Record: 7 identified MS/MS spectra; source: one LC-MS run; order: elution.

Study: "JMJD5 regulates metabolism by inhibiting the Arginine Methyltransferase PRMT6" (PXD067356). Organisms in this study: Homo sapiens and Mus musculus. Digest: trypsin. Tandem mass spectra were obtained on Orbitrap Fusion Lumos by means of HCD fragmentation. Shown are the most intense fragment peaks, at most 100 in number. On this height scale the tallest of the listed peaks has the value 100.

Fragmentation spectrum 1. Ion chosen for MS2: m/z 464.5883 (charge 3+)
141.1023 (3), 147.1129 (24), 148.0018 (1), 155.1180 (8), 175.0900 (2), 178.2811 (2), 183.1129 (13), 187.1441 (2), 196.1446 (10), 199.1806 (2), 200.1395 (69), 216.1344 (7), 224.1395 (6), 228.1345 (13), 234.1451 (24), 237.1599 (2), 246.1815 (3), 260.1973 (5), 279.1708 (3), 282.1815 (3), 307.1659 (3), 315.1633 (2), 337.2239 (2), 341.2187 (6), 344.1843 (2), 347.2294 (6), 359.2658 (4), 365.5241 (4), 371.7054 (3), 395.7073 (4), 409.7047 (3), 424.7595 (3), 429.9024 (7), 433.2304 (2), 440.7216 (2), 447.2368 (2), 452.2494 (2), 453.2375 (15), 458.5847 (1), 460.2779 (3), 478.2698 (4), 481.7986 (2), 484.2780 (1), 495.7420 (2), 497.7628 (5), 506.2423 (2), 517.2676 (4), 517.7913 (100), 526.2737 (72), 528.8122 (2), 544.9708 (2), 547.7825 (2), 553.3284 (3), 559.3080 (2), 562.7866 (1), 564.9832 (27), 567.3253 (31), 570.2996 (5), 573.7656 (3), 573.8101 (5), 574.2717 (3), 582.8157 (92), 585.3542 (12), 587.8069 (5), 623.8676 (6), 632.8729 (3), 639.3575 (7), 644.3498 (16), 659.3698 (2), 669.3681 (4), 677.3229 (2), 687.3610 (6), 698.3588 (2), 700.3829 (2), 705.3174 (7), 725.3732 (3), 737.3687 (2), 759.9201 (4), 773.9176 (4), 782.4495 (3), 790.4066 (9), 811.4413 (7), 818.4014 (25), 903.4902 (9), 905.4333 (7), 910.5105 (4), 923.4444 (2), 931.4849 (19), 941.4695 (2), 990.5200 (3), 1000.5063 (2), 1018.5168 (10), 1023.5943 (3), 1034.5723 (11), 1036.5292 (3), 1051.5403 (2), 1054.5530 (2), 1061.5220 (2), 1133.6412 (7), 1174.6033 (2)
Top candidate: NLLGTRMQMLSK
Confidence in the match: 99%
Identified fragments: 147.1129: y1 | 234.1451: y2 | 347.2294: y3 | 478.2698: y4 | 737.3687: y6 | 447.2368: y7++ | 497.7628: y8++ | 1051.5403: y9 | 526.2737: y9++ | 582.8157: y10++ | 639.3575: y11++ | 228.1345: b2 | 341.2187: b3 | 216.1344: y2-H2O | 517.2676: y9-H2O++ | 573.8101: y10-H2O++ | 200.1395: a2 | 458.5847: precursor-H2O+++

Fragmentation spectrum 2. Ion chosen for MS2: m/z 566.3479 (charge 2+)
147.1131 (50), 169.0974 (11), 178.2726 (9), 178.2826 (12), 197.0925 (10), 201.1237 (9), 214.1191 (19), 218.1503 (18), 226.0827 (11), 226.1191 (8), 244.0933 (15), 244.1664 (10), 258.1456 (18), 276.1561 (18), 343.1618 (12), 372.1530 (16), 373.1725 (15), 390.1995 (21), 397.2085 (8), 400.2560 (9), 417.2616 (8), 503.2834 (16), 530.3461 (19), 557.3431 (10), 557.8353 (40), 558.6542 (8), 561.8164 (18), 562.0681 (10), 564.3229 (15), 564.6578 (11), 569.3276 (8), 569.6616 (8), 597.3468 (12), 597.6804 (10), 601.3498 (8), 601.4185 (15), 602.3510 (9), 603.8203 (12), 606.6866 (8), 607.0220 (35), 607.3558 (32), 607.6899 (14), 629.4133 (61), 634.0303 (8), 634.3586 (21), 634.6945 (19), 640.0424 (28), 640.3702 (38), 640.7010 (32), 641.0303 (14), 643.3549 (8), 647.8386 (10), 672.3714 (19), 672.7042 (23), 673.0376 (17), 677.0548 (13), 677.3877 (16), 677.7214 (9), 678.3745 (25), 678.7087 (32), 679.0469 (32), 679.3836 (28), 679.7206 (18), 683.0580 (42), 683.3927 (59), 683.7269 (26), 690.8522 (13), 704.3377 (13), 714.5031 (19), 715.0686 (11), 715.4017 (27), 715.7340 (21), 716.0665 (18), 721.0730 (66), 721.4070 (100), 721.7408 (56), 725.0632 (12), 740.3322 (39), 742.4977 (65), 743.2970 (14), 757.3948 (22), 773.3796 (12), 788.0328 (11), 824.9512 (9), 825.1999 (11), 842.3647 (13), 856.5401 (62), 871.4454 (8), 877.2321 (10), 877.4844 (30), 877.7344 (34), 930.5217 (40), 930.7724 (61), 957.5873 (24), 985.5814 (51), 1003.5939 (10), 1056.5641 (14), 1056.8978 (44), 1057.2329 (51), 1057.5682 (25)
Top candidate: RFILVLNEK
Confidence in the match: 99%
Identified fragments: 147.1131: y1 | 276.1561: y2 | 390.1995: y3 | 503.2834: y4 | 602.3510: y5 | 417.2616: b3 | 530.3461: b4 | 629.4133: b5 | 742.4977: b6 | 856.5401: b7 | 985.5814: b8 | 258.1456: y2-H2O | 373.1725: y3-NH3 | 957.5873: y8-H2O | 601.4185: a5 | 714.5031: a6 | 557.3431: precursor-H2O++ | 557.8353: precursor-NH3++

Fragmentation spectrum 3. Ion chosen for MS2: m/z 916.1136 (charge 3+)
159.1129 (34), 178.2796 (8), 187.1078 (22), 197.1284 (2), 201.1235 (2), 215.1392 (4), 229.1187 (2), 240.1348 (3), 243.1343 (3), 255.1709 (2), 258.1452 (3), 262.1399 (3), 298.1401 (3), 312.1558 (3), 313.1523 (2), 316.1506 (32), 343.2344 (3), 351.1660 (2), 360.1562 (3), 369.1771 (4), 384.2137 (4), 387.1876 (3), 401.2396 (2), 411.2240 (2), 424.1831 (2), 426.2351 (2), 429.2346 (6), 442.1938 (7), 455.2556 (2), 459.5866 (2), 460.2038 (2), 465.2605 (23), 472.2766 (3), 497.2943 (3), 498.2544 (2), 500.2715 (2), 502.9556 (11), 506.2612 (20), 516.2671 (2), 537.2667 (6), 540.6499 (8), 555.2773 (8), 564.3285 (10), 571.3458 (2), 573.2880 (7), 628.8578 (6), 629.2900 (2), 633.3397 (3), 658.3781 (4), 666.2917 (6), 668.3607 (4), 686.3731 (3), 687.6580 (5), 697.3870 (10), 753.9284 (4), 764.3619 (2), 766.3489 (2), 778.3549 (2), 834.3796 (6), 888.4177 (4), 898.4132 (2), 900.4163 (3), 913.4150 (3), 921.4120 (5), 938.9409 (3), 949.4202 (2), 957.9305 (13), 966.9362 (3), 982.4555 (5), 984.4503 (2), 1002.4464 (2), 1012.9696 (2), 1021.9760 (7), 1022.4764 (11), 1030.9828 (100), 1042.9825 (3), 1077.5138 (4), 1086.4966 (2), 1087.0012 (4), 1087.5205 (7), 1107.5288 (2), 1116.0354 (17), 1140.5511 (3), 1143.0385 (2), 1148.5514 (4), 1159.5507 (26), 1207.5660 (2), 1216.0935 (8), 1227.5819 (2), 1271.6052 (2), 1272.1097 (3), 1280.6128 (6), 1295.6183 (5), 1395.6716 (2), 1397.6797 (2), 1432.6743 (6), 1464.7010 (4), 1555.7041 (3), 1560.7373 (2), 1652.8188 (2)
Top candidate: SVELSGLPSTSQQHFARSPAC(+57.02)PFDK
Confidence in the match: 99%
Identified fragments: 262.1399: y2 | 506.2612: y4 | 666.2917: y5 | 834.3796: y7 | 921.4120: y8 | 1077.5138: y9 | 1148.5514: y10 | 1295.6183: y11 | 1432.6743: y12 | 1560.7373: y13 | 888.4177: y15++ | 938.9409: y16++ | 982.4555: y17++ | 1030.9828: y18++ | 1087.5205: y19++ | 1116.0354: y20++ | 1159.5507: y21++ | 1216.0935: y22++ | 1280.6128: y23++ | 187.1078: b2 | 316.1506: b3 | 429.2346: b4 | 516.2671: b5 | 573.2880: b6 | 686.3731: b7 | 1021.9760: y18-H2O++ | 1022.4764: y18-NH3++ | 1107.5288: y20-NH3++ | 1271.6052: y23-H2O++ | 1272.1097: y23-NH3++ | 298.1401: b3-H2O | 411.2240: b4-H2O | 498.2544: b5-H2O | 555.2773: b6-H2O | 668.3607: b7-H2O | 159.1129: a2 | 401.2396: a4 | 658.3781: a7 | 201.1235: LS internal | 215.1392: EL-CO internal | 229.1187: VE internal | 240.1348: LSG-H2O internal | 243.1343: EL internal | 258.1452: LSG internal | 360.1562: PFD internal | 387.1876: ELSG internal | 629.2900: PSTSQQ internal

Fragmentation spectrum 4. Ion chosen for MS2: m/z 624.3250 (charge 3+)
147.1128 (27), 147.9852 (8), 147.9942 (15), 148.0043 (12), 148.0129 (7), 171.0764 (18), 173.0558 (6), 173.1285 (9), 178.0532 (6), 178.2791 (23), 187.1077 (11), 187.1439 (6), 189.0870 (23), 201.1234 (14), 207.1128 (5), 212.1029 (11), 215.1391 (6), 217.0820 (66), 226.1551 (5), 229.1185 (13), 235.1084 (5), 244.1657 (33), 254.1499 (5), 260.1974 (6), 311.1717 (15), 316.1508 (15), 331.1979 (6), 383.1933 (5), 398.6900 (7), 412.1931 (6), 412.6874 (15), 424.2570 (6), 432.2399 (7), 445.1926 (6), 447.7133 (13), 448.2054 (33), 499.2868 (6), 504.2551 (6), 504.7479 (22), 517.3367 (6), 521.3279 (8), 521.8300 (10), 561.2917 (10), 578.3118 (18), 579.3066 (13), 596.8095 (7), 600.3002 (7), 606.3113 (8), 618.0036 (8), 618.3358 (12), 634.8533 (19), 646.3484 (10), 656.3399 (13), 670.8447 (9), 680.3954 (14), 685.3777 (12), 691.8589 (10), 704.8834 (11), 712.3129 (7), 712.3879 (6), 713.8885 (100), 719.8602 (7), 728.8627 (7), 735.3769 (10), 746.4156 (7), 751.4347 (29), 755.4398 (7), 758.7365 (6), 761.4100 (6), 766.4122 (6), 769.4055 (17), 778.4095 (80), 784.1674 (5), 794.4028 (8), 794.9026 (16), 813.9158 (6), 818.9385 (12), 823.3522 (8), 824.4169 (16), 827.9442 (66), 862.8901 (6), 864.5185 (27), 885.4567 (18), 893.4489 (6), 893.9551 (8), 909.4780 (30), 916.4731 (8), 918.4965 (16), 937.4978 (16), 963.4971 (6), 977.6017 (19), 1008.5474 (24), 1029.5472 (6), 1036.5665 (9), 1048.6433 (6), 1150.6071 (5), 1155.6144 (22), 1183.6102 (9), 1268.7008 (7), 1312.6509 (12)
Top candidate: TDVEGTLFVYTRSASPK
Confidence in the match: 99%
Identified fragments: 147.1128: y1 | 244.1657: y2 | 331.1979: y3 | 746.4156: y7 | 909.4780: y8 | 1008.5474: y9 | 1155.6144: y10 | 578.3118: y10++ | 1268.7008: y11 | 634.8533: y11++ | 685.3777: y12++ | 713.8885: y13++ | 778.4095: y14++ | 827.9442: y15++ | 885.4567: y16++ | 217.0820: b2 | 316.1508: b3 | 445.1926: b4 | 226.1551: y2-H2O | 704.8834: y13-H2O++ | 769.4055: y14-H2O++ | 818.9385: y15-H2O++ | 189.0870: a2 | 187.1439: TL-CO internal | 201.1234: VE-CO internal | 215.1391: TL internal | 229.1185: VE internal

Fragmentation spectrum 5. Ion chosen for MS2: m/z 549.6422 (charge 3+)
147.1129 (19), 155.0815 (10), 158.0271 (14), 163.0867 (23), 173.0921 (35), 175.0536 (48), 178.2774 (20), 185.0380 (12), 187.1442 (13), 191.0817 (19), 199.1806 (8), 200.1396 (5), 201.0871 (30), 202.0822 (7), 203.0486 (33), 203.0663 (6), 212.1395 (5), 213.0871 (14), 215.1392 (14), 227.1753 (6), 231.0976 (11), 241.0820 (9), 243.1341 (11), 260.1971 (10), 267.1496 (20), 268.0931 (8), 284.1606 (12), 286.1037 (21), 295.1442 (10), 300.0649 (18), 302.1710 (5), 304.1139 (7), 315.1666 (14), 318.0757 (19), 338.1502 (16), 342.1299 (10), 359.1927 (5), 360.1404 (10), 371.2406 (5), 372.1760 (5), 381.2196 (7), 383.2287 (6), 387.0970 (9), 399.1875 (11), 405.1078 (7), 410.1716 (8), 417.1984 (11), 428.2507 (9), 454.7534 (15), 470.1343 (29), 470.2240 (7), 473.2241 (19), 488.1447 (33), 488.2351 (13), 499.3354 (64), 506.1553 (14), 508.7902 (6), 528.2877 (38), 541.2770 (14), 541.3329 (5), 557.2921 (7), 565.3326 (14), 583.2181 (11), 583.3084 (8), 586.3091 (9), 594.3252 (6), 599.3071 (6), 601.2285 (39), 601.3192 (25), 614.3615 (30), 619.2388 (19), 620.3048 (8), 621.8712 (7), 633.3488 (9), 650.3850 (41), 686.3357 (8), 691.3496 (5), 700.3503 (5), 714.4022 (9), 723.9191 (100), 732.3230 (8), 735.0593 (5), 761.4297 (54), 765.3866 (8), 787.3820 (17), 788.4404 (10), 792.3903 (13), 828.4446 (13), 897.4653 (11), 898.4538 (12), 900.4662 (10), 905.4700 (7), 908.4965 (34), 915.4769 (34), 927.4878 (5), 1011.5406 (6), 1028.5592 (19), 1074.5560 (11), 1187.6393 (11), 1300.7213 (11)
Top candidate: AEFGLLQRTEELLK
Confidence in the match: 99%
Identified fragments: 147.1129: y1 | 260.1971: y2 | 187.1442: y3++ | 508.7902: y8++ | 565.3326: y9++ | 621.8712: y10++ | 650.3850: y11++ | 723.9191: y12++ | 788.4404: y13++ | 201.0871: b2 | 714.4022: y6-H2O | 173.0921: a2

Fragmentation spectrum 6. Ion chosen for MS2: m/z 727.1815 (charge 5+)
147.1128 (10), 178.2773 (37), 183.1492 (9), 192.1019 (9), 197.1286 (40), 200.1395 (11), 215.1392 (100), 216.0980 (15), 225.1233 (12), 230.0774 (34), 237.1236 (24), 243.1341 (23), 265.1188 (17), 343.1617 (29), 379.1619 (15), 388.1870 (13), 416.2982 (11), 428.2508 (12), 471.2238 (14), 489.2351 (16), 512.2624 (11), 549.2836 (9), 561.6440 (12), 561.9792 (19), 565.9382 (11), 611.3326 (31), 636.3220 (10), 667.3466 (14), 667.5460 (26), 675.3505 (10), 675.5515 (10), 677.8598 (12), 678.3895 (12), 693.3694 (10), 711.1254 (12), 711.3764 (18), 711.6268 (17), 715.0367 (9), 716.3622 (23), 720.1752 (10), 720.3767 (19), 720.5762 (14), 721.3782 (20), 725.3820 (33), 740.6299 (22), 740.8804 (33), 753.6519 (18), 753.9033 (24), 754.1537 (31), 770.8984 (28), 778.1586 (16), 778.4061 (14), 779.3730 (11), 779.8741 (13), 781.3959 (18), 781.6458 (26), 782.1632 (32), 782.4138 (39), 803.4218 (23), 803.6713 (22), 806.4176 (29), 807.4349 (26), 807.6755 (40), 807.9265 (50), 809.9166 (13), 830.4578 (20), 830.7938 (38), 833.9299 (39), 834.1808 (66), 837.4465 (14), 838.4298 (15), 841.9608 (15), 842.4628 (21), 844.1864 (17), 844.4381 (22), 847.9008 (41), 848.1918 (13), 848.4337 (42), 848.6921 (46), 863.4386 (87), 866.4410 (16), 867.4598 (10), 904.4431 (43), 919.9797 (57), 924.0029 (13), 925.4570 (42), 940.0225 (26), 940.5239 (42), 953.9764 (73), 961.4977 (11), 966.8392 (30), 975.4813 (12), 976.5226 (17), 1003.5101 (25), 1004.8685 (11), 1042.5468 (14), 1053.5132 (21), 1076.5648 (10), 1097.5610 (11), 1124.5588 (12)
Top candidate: EIYTNLGPRLQVNQVVIHEDFIQSC(+57.02)FDRLK
Confidence in the match: 99%
Identified fragments: 147.1128: y1 | 416.2982: y3 | 678.3895: y5 | 838.4298: y6 | 925.4570: y7 | 1053.5132: y8 | 779.3730: y12++ | 847.9008: y13++ | 904.4431: y14++ | 953.9764: y15++ | 636.3220: y15+++ | 1003.5101: y16++ | 1124.5588: y18++ | 966.8392: y24+++ | 1042.5468: y26+++ | 243.1341: b2 | 200.1395: y3-NH3++ | 225.1233: b2-H2O | 388.1870: b3-H2O | 489.2351: b4-H2O | 716.3622: b6-H2O | 215.1392: a2 | 379.1619: YTN internal | 779.8741: y12++ isotope

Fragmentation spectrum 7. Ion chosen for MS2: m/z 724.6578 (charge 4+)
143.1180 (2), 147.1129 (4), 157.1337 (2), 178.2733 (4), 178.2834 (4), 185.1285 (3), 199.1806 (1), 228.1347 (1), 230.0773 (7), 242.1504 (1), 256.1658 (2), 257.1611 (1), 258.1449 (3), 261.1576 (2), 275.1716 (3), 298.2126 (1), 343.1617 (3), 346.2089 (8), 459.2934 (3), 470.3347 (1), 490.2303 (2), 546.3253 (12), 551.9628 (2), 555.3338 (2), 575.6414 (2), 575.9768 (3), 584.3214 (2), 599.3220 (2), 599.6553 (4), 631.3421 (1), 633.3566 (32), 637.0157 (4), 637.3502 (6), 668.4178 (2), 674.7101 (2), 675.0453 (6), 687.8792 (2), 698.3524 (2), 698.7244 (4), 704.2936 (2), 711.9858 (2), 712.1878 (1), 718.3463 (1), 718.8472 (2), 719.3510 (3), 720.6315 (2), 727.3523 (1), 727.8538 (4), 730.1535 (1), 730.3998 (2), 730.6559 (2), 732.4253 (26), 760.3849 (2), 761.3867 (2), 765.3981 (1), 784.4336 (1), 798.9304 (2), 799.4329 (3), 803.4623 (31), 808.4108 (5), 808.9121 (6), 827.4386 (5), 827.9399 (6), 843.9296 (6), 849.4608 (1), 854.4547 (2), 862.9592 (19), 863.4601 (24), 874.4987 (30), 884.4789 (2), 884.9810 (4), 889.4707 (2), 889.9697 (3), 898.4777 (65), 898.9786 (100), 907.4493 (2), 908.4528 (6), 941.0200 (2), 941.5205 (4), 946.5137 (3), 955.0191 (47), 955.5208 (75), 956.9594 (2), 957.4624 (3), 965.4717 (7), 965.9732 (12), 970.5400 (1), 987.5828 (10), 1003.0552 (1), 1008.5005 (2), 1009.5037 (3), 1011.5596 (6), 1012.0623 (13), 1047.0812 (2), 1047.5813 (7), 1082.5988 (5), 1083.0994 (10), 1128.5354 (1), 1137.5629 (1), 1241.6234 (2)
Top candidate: KPMVVLGSSALQRNDGAAILAAVSSIAQK
Confidence in the match: 99%
Identified fragments: 147.1129: y1 | 275.1716: y2 | 346.2089: y3 | 459.2934: y4 | 546.3253: y5 | 633.3566: y6 | 732.4253: y7 | 803.4623: y8 | 874.4987: y9 | 987.5828: y10 | 555.3338: b5 | 668.4178: b6 | 970.5400: b10 | 798.9304: b15++ | 827.4386: b16++ | 551.9628: b16+++ | 862.9592: b17++ | 575.6414: b17+++ | 898.4777: b18++ | 599.3220: b18+++ | 955.0191: b19++ | 637.0157: b19+++ | 1011.5596: b20++ | 674.7101: b20+++ | 1047.0812: b21++ | 1082.5988: b22++ | 257.1611: y2-H2O | 258.1449: y2-NH3 | 889.4707: b18-H2O++ | 889.9697: b18-NH3++ | 946.5137: b19-NH3++ | 1003.0552: b20-NH3++ | 157.1337: AL-CO internal | 185.1285: AL internal | 230.0773: ND internal | 242.1504: LQ internal | 256.1658: AAI internal | 298.2126: AIL internal | 575.9768: b17+++ isotope | 599.6553: b18+++ isotope | 637.3502: b19+++ isotope | 799.4329: b15++ isotope | 827.9399: b16++ isotope | 863.4601: b17++ isotope | 898.9786: b18++ isotope | 955.5208: b19++ isotope | 1012.0623: b20++ isotope | 1083.0994: b22++ isotope